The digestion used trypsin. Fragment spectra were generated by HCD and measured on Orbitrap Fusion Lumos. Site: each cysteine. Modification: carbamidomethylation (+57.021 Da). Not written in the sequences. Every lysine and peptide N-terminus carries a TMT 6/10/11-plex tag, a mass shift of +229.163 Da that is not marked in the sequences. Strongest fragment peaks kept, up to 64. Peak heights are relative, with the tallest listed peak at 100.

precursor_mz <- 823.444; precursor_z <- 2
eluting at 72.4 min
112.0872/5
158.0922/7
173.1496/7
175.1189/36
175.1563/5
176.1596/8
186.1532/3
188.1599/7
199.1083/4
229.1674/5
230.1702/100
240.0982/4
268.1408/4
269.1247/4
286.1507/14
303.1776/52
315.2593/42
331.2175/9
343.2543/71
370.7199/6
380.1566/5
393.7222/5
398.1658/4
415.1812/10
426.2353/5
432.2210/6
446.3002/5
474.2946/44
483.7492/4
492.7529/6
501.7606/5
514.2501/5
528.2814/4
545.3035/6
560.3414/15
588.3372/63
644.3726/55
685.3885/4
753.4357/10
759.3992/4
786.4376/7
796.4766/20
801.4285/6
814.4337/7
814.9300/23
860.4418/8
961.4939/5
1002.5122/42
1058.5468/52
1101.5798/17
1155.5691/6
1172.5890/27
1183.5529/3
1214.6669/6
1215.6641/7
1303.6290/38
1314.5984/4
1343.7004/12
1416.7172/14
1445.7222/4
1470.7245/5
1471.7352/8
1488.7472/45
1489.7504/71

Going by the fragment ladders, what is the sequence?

The precursor m/z of 823.444 at charge 2+ translates to a neutral mass of 1644.873 Da.

Beginning at water plus a proton (19.018), read the y ions from the C-terminus:
y1 175.1189: +156.1011 = R
y2 303.1776: +128.0587 = Q
y3 432.2210: +129.0434 = E
y4 545.3035: +113.0825 = L/I
y5 644.3726: +99.0691 = V
y6 759.3992: +115.0266 = D
y7 860.4418: +101.0426 = T
y8 961.4939: +101.0521 = T
y9 1058.5468: +97.0529 = P
y10 1172.5890: +114.0422 = N
y11 1303.6290: +131.0400 = M
MH+ - last y ion: 342.25 = L/I with the terminal +229.16

Starting from a proton (1.007), the b series reads from the N-terminus:
b1 343.2543: +342.2470 = L/I with the terminal +229.16
b2 474.2946: +131.0403 = M
b3 588.3372: +114.0426 = N
b4 685.3885: +97.0513 = P
b5 786.4376: +101.0491 = T
b7 1002.5122: +216.0746 = a gap that could be D + T, or E + S
b8 1101.5798: +99.0676 = V
b9 1214.6669: +113.0871 = L/I
b10 1343.7004: +129.0335 = E
Spacing between the final b ion and MH+ minus water: 284.17 = a gap that could be Q + R

Spectrum assigned to LMNPTTDVLEQR (calc. 1644.871 Da). The steps do not tell L from I, so the letters chosen there are not shown by the ladders.

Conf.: 0.99
Ion assignments:
175.1189 → y1
303.1776 → y2
432.2210 → y3
545.3035 → y4
644.3726 → y5
759.3992 → y6
860.4418 → y7
961.4939 → y8
1058.5468 → y9
1172.5890 → y10
1303.6290 → y11
343.2543 → b1
474.2946 → b2
588.3372 → b3
685.3885 → b4
786.4376 → b5
1002.5122 → b7
1101.5798 → b8
1214.6669 → b9
1343.7004 → b10
158.0922 → y1-NH3
286.1507 → y2-NH3
528.2814 → y4-NH3
1155.5691 → y10-NH3
315.2593 → a1
446.3002 → a2
560.3414 → a3
814.4337 → p-H2O++
814.9300 → p-NH3++
199.1083 → int PT
415.1812 → int PTTD
514.2501 → int PTTDV
112.0872 → R-NH3 immonium
230.1702 → cleaved tag
1215.6641 → b9 isotope